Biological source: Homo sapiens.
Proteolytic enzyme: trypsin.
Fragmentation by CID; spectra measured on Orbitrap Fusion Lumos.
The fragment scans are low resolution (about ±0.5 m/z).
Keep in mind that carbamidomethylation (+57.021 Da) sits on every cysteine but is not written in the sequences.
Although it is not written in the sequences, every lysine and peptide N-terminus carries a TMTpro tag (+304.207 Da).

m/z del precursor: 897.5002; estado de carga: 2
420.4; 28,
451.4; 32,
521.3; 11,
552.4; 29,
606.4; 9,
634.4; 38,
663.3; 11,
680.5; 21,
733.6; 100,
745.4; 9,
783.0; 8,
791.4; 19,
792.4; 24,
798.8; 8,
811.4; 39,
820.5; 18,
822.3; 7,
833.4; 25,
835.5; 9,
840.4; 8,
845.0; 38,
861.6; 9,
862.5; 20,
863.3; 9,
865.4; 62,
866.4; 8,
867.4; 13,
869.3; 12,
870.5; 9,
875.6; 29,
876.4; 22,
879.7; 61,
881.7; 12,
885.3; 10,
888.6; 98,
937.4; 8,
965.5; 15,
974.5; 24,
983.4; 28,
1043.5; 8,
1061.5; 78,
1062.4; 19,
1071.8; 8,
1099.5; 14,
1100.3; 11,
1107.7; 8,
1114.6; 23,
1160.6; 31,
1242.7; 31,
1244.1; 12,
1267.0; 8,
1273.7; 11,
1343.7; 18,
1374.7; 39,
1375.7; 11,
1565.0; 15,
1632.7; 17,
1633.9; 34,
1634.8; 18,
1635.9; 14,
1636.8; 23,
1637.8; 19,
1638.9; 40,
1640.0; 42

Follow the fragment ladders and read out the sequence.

Taking the precursor at m/z 897.5002 with its charge of 2+, we get a neutral mass of 1792.986 Da.

Take water plus a proton (19.018) as the start and read the y series from the C-terminus:
y1 451.4: +432.4 = K(+304.21)
y2 552.4: +101.0 = T
y3 680.5: +128.1 = Q
y4 811.4: +130.9 = M
y5 974.5: +163.1 = Y
y6 1061.5: +87.0 = S
y7 1160.6: +99.1 = V
y8 1273.7: +113.1 = L/I
y9 1374.7: +101.0 = T
Subtract the last y ion from the whole peptide (MH+): 419.3 = D with the terminal +304.21

Beginning at a proton (1.007), read the b ions from the N-terminus:
b1 420.4: +419.4 = D with the terminal +304.21
b2 521.3: +100.9 = T
b3 634.4: +113.1 = L/I
b4 733.6: +99.2 = V
b5 820.5: +86.9 = S
b6 983.4: +162.9 = Y
b7 1114.6: +131.2 = M
b8 1242.7: +128.1 = Q
b9 1343.7: +101.0 = T
Final b -> MH+ less water: 432.3 = K(+304.21)

The peptide that matches is DTLVSYMQTK, with a calculated mass of 1792.989 Da. These steps cannot tell L from I.

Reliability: 0.99
Peak assignments: 420.4 = b1, 451.4 = y1, 521.3 = b2, 552.4 = y2, 606.4 = a3, 634.4 = b3, 663.3 = y3-NH3, 680.5 = y3, 733.6 = b4, 811.4 = y4, 820.5 = b5, 888.6 = precursor-H2O²⁺, 965.5 = b6-H2O, 974.5 = y5, 983.4 = b6, 1043.5 = y6-H2O, 1061.5 = y6, 1062.4 = y6 M+1, 1114.6 = b7, 1160.6 = y7, 1242.7 = b8, 1273.7 = y8, 1343.7 = b9, 1374.7 = y9, 1375.7 = y9 M+1